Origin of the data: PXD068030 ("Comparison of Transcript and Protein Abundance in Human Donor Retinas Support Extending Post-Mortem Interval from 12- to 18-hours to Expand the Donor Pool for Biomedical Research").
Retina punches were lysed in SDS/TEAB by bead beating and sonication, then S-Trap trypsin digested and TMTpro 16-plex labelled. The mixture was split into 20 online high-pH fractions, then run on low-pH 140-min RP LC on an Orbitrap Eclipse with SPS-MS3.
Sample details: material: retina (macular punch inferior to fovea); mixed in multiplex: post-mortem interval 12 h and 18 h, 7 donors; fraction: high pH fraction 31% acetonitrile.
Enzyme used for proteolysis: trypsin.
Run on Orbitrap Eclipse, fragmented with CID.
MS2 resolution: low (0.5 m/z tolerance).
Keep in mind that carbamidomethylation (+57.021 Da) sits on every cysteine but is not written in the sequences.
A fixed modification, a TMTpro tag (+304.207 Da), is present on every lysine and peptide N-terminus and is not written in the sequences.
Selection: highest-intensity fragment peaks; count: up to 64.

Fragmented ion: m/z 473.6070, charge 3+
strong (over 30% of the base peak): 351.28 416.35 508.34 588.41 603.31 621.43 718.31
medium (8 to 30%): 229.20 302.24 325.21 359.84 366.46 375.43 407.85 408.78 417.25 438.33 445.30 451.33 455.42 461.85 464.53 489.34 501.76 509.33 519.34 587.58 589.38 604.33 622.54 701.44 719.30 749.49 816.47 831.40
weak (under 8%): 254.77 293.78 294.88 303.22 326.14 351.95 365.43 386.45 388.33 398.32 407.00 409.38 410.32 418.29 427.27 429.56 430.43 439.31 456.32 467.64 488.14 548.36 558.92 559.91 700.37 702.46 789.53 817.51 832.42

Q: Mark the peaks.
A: y3 +NQR (417.25), y4 +W (603.31), y4++ (302.24), y5 +D (718.31), y5++ (359.84), y6 +L (831.40), y6++ (416.35), b2 +LA (489.34), b3 +V (588.41), b4 +L (701.44), b4++ (351.28), b5 +D (816.47), b5++ (408.78), b7++ +WN (558.92), b3 M+1 (589.38), y4 M+1 (604.33), b4 M+1 (702.46), y5 M+1 (719.30), b5 M+1 (817.51), y6 M+1 (832.42)

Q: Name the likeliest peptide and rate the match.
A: LAVLDWNQR - confident, 99%

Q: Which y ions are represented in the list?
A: y3, y4, y5 and y6.